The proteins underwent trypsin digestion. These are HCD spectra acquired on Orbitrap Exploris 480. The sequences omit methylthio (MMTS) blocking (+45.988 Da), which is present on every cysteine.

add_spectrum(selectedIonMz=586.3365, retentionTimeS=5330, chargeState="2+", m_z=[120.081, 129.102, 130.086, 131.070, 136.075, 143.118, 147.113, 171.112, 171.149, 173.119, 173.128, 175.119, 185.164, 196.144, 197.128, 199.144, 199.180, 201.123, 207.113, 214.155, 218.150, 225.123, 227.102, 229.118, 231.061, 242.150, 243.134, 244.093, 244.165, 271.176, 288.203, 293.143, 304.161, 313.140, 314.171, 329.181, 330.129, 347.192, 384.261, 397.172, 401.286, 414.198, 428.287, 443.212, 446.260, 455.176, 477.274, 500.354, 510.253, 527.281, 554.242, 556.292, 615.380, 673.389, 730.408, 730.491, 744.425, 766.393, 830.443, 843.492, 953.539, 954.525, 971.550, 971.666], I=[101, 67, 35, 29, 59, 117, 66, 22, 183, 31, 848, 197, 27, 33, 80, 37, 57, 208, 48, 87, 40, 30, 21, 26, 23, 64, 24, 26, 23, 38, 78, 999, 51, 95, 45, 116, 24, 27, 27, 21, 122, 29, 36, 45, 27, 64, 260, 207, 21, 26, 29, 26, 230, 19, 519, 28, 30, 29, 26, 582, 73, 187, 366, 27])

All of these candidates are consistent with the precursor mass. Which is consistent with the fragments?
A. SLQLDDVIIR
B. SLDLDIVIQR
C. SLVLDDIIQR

A (SLQLDDVIIR). Counting the matched b and y ions gives 10 for A, 3 for B and 3 for C.

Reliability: near certain, 99%
What each peak is: [(175.119, "y(1) +R"), (288.203, "y(2) +I"), (401.286, "y(3) +I"), (500.354, "y(4) +V"), (615.380, "y(5) +D"), (730.408, "y(6) +D"), (843.492, "y(7) +L"), (971.550, "y(8) +Q"), (201.123, "b(2) +SL"), (329.181, "b(3) +Q"), (271.176, "y(2)-NH3"), (384.261, "y(3)-NH3"), (953.539, "y(8)-H2O"), (954.525, "y(8)-NH3"), (477.274, "y(8)-H2O++"), (173.128, "a(2)"), (214.155, "int. LQ-CO"), (229.118, "int. LD"), (231.061, "int. DD"), (242.150, "int. LQ"), (330.129, "int. DDV"), (443.212, "int. LDDV")]